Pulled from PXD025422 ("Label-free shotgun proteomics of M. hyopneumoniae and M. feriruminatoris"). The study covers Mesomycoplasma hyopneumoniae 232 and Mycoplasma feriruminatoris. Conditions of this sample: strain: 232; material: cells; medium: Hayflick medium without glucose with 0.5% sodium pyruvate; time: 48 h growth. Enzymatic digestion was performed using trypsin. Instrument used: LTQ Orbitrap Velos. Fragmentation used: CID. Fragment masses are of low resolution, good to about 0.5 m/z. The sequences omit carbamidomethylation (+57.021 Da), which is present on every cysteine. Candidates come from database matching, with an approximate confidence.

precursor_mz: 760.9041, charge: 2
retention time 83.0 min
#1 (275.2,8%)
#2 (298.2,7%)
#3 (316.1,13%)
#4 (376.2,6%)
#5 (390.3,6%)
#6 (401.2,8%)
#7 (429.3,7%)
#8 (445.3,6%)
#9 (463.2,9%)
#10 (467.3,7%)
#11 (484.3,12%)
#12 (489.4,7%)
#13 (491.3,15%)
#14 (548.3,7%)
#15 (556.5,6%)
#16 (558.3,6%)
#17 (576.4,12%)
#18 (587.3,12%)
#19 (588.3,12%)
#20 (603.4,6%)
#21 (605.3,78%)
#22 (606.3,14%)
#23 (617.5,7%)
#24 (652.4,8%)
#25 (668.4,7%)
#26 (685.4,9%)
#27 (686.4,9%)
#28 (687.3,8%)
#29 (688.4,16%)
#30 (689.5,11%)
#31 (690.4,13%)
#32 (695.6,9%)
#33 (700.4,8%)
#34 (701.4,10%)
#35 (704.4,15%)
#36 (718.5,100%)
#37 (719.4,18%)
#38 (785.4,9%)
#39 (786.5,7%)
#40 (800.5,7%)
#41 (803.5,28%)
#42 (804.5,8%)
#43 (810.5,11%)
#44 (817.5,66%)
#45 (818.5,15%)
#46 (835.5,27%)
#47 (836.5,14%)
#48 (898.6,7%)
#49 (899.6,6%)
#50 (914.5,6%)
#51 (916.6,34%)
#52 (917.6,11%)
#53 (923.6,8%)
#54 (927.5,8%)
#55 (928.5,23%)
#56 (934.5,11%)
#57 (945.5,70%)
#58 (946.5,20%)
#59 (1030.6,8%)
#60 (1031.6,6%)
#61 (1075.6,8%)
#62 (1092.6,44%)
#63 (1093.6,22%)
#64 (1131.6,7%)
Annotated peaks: [(275.2, "y2"), (390.3, "y3"), (491.3, "y4"), (605.3, "y5"), (718.5, "y6"), (817.5, "y7"), (945.5, "y8"), (1092.6, "y9"), (603.4, "y10(2+)"), (316.1, "b3"), (429.3, "b4"), (576.4, "b5"), (704.4, "b6"), (803.5, "b7"), (916.6, "b8"), (1030.6, "b9"), (1131.6, "b10"), (587.3, "y5-H2O"), (700.4, "y6-H2O"), (701.4, "y6-NH3"), (800.5, "y7-NH3"), (927.5, "y8-H2O"), (928.5, "y8-NH3"), (1075.6, "y9-NH3"), (298.2, "b3-H2O"), (558.3, "b5-H2O"), (686.4, "b6-H2O"), (785.4, "b7-H2O"), (898.6, "b8-H2O"), (401.2, "a4"), (548.3, "a5"), (606.3, "y5 M+1"), (719.4, "y6 M+1"), (804.5, "b7 M+1"), (818.5, "y7 M+1"), (917.6, "b8 M+1"), (946.5, "y8 M+1"), (1031.6, "b9 M+1"), (1093.6, "y9 M+1")]
ID: ISDLFQVINTDQK
P(correct): 99%
Mods: none
Chemical formula: C67H109N17O23
Matched intensity: 76%
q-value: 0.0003
Protein match: Ribonuclease (rnhB, Q5ZZU4)
Protein positions: 61-73